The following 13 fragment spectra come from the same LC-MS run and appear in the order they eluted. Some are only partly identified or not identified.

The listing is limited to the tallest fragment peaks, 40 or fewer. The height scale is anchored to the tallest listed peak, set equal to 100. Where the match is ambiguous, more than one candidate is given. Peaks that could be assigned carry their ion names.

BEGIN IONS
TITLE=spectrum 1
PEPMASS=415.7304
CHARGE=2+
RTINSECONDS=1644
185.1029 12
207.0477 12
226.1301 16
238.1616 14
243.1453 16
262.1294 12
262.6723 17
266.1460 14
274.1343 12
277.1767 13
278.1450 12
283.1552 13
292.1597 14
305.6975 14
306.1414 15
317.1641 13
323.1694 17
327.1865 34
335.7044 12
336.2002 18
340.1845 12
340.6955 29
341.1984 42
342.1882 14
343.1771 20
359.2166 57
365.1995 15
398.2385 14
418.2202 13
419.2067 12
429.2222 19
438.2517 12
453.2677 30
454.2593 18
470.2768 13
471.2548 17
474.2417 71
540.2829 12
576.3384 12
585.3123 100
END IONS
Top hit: not identified

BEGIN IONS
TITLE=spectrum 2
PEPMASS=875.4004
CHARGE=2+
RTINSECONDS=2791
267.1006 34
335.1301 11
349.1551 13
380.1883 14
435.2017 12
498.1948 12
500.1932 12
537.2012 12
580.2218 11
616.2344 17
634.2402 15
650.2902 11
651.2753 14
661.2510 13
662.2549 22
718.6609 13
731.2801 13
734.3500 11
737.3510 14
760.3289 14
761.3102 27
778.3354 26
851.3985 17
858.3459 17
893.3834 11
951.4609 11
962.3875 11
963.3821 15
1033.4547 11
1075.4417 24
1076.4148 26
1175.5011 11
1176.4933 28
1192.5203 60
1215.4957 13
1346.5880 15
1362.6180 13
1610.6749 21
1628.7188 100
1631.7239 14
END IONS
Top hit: unknown

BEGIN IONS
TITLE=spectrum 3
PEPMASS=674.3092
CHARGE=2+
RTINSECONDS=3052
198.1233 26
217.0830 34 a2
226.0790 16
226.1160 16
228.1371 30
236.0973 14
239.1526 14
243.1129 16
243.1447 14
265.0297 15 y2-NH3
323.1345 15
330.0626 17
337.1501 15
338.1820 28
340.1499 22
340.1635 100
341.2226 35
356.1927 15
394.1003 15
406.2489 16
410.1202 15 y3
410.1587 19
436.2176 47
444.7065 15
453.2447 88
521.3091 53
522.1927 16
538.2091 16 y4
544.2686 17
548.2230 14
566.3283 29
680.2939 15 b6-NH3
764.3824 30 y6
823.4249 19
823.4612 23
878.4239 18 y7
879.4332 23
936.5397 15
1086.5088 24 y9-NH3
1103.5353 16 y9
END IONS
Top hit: DEPQNLIKQNC[+45.9877] - strong

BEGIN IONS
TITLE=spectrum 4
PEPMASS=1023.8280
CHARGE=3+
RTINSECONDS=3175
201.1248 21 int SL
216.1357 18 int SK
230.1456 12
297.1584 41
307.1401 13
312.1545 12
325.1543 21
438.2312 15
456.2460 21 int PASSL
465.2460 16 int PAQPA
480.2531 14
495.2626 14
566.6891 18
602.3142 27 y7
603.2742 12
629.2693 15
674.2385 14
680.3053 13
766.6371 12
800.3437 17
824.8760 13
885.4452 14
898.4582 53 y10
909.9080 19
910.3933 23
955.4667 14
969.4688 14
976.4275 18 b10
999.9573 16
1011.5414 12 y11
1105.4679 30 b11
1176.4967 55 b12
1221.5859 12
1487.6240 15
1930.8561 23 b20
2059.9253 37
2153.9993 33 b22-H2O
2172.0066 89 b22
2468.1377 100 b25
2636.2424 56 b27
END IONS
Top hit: DSKPSTSSDAEAGPSGSQQLQIPAQPASSLGA - strong
Mass error: +2.8 ppm
Explained intensity: 58%

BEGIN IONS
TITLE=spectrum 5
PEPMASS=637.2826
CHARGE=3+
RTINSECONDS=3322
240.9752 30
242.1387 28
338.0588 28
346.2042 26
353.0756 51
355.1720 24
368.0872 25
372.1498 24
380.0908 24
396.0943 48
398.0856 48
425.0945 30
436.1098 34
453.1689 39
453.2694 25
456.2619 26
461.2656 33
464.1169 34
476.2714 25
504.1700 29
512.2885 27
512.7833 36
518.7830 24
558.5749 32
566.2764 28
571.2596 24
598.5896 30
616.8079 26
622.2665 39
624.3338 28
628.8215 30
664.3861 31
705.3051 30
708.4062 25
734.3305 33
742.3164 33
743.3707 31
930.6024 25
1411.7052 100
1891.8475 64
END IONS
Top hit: no confident match

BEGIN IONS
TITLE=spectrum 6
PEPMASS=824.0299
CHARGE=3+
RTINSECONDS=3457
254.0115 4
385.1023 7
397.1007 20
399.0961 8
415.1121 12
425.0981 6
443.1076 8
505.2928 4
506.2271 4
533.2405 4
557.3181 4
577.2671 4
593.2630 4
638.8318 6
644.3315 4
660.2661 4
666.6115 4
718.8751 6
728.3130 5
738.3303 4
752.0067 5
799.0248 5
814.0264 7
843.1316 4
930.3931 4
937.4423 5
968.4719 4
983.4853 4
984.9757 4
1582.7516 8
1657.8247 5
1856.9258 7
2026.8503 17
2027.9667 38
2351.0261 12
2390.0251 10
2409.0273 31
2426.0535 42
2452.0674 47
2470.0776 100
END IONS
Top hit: unassigned

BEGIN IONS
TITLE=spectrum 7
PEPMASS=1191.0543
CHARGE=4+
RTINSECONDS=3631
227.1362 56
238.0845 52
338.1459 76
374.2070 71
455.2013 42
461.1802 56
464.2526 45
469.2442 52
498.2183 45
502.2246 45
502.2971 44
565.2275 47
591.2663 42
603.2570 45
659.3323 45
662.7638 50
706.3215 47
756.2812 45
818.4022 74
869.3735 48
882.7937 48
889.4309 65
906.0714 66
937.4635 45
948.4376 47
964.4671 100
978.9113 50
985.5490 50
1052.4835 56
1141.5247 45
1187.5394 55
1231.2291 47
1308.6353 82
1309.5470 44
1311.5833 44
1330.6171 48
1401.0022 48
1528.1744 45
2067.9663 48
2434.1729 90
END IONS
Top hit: unknown

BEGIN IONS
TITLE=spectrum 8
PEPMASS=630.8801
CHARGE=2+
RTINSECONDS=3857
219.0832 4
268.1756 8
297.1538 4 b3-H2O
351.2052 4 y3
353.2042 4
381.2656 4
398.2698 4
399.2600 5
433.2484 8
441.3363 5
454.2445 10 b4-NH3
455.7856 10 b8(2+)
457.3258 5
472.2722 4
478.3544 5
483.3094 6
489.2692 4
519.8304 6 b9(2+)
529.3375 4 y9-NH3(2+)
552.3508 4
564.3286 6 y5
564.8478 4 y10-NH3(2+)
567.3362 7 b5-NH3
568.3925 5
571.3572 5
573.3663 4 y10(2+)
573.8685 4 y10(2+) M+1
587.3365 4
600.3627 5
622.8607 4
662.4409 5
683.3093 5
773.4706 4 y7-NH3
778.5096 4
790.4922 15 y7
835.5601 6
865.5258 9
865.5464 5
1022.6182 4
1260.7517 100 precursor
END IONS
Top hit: DAKRLIGRKFG - very strong
Mass error: -0.5 ppm
Explained intensity: 59%

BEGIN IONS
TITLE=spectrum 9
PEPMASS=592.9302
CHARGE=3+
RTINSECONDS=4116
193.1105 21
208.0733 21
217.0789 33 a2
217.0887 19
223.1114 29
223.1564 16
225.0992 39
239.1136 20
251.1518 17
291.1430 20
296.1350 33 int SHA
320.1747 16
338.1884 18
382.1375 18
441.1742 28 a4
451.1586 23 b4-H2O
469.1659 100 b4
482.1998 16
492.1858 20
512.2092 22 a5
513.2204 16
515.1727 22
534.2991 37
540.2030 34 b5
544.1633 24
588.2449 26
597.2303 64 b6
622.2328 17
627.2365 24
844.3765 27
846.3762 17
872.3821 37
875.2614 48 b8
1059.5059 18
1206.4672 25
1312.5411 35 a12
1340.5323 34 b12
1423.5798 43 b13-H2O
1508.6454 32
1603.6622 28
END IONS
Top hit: DESHAGC[+45.9877]EKSLHTLFG - strong

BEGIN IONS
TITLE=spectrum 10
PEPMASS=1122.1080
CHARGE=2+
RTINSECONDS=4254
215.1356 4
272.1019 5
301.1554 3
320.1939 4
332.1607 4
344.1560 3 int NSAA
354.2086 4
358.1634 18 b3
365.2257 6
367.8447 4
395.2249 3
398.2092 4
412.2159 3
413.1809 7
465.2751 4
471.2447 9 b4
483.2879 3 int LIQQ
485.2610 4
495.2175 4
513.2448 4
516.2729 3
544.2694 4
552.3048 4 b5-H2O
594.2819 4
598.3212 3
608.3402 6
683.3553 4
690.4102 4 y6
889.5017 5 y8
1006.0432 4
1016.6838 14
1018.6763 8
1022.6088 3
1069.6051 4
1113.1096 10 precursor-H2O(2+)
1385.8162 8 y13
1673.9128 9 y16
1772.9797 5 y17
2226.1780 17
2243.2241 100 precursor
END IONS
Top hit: DIELVSNSAALIQQATTVKNK - strong
Mass error: -6.9 ppm
Explained intensity: 56%

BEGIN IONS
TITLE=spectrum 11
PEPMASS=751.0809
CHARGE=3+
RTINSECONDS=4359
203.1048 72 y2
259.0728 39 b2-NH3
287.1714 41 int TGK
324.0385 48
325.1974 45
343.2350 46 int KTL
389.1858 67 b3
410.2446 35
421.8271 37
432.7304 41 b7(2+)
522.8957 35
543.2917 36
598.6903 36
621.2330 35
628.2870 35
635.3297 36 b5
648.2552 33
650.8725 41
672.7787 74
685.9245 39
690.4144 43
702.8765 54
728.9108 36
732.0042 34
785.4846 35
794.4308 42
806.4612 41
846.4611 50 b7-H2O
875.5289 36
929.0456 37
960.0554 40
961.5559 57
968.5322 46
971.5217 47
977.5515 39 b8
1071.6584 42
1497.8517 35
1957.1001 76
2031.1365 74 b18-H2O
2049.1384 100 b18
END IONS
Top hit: M[Oxidation]QIFVKTLTGKTITLEVEPS - strong
Mass error: +1.2 ppm
Explained intensity: 33%

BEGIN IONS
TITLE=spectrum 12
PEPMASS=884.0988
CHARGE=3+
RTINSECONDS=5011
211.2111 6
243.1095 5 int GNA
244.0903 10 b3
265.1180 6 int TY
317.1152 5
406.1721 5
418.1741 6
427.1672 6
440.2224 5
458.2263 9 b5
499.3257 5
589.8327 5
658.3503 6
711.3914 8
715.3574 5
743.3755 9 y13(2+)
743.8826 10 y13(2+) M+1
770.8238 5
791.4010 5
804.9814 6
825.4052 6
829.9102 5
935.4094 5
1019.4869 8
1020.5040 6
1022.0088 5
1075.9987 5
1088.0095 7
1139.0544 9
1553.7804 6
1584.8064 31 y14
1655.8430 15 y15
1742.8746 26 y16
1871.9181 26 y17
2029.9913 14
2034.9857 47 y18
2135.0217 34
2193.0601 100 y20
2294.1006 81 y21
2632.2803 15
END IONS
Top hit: DGALTGTYESAVGNAESRYVLTGRY - strong
Mass error: +2.8 ppm
Explained intensity: 65%

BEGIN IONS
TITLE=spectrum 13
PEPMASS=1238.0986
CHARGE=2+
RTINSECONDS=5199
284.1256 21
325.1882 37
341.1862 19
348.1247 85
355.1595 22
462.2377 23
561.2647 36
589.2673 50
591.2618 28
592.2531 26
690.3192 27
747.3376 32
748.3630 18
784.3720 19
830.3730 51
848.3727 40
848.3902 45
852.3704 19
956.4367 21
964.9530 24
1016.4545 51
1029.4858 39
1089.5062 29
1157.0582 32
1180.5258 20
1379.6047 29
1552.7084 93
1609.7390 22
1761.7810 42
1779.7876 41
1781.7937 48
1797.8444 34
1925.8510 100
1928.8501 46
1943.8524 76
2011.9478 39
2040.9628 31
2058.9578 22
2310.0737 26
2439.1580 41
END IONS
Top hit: unassigned

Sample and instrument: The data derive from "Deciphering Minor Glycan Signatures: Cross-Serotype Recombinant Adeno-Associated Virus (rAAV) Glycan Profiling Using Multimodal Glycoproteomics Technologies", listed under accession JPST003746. Conditions of this sample: organism: adeno-associated virus (recombinant vector); strain: AAV serotype 5; material: purified recombinant AAV vector preparation. Digestion was done with Asp-N. Measured on timsTOF fleX MALDI-2.